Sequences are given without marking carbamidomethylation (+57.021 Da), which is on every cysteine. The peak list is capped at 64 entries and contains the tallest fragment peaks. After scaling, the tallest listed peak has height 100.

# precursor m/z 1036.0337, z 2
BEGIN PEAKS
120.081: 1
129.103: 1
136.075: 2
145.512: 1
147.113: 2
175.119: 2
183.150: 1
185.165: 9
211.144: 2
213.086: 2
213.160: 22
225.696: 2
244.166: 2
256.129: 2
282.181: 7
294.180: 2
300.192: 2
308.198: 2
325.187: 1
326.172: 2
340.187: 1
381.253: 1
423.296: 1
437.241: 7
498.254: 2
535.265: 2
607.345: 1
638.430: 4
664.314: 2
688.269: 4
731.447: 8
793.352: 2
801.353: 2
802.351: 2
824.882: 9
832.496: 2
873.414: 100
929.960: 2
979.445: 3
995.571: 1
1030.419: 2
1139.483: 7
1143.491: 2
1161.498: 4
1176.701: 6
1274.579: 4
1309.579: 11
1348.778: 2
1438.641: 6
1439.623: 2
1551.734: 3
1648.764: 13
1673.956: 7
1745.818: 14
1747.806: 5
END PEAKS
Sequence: VLLPPLEGLCSVEETCVR
Conf.: 99%
Calculated mass: 2070.0489 Da; Mass error: +1.9 ppm; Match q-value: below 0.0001; Precursor neutral mass: 2070.053 Da
Fragment ions:
m/z 175.119: y1
m/z 535.265: y4
m/z 664.314: y5
m/z 793.352: y6
m/z 979.445: y8
m/z 1139.483: y9
m/z 1309.579: y11
m/z 1438.641: y12
m/z 1648.764: y14
m/z 824.882: y14^2
m/z 1745.818: y15
m/z 873.414: y15^2
m/z 929.960: y16^2
m/z 213.160: b2
m/z 423.296: b4
m/z 185.165: a2
m/z 183.150: LP-CO internal
m/z 211.144: LP internal
m/z 308.198: LPP internal
m/z 340.187: PLE internal
m/z 437.241: PPLE internal
m/z 607.345: PPLEGL internal

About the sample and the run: Species: Solanum lycopersicum. Conditions of this sample: strain: Micro-Tom; material: stamens from 10 mm floral buds. Digest: trypsin. Spectra from Q Exactive.